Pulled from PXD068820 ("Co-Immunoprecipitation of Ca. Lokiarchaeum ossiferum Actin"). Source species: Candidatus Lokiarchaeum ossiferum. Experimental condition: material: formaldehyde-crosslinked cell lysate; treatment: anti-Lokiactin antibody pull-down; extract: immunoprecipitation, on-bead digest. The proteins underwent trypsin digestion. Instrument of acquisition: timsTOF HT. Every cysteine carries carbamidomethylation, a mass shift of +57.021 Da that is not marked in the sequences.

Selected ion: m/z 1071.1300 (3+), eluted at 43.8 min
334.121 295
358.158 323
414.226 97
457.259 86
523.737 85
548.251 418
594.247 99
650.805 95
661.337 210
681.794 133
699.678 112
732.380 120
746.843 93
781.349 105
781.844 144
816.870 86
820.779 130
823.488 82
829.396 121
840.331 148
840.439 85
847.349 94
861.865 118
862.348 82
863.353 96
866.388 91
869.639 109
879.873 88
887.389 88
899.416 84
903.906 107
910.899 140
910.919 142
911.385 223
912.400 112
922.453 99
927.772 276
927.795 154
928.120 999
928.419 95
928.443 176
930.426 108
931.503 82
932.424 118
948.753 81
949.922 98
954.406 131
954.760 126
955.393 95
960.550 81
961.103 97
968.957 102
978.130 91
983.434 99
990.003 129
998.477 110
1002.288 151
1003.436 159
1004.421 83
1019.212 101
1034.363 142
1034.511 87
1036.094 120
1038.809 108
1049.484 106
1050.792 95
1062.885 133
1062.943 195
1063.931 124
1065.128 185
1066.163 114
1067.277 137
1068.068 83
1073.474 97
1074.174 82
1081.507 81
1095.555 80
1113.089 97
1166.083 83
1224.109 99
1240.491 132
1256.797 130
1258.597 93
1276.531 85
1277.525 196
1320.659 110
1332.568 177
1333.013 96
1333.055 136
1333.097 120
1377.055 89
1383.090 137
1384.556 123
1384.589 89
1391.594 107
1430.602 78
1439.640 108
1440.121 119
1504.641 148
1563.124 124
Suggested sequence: TVVAREDDCVGCQACVSGCPEEAITIEDA, strong, 90%
PTMs: only the fixed ones; Calculated monoisotopic mass: 3210.3574 Da; Bonds covered: 12 of 28; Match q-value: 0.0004; Organism: Candidatus Lokiarchaeum
Peak labels:
y(5)	548.25
y(3)	334.12
y(6)	661.34
b(19)^2+	1062.94
p-H2O^3+	1065.13
b(24)^2+	1332.57
b(14)^2+ iso1	781.84
b(16)^2+	910.90
b(25)^2+	1383.09
b(12)^2+	681.79
b(22)^2+	1240.49
b(17)^2+	954.41
y(7)	732.38
b(26)^2+	1439.64
y(13)	1391.59
b(14)^2+	781.35
b(9)^2+	523.74
y(27)^3+	1004.42
b(26)-H2O^2+	1430.60